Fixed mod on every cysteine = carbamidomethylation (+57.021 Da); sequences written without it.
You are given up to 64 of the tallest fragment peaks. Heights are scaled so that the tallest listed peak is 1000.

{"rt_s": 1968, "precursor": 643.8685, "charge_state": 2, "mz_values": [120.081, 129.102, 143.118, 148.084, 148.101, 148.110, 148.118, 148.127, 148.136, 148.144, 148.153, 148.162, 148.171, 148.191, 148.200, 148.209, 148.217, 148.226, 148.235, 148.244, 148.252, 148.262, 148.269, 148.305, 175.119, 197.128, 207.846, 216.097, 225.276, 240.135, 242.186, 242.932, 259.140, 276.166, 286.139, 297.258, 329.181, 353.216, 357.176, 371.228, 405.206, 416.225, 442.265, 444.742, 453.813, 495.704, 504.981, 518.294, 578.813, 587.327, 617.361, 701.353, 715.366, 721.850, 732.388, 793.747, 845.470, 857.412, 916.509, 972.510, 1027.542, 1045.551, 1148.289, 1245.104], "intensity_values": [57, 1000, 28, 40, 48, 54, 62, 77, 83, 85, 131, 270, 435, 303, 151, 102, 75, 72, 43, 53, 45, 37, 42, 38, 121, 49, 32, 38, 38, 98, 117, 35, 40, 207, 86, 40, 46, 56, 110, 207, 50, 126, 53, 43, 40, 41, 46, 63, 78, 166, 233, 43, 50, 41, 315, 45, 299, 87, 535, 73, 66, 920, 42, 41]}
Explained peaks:
| m/z | ion |
|---|---|
| 175.119 | y1 |
| 276.166 | y2 |
| 405.206 | y3 |
| 518.294 | y4 |
| 617.361 | y5 |
| 732.388 | y6 |
| 845.470 | y7 |
| 916.509 | y8 |
| 1045.551 | y9 |
| 587.327 | y10 2+ |
| 242.186 | b2 |
| 371.228 | b3 |
| 442.265 | b4 |
| 259.140 | y2-NH3 |
| 715.366 | y6-NH3 |
| 1027.542 | y9-H2O |
| 578.813 | y10-NH3 2+ |
| 353.216 | b3-H2O |
| 329.181 | int KEA |
Rank 1: LKEAIDVLETR [99%]
Modifications: none
Molecular formula: C56H99N15O19
Theoretical neutral mass: 1285.7242 Da
Precursor mass error: -1.3 ppm
Explained intensity: 44%
Backbone bonds with an ion: 10 of 10
Residues whose order the peaks leave open: none

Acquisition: The proteins had been digested by trypsin. Source instrument: Orbitrap Fusion.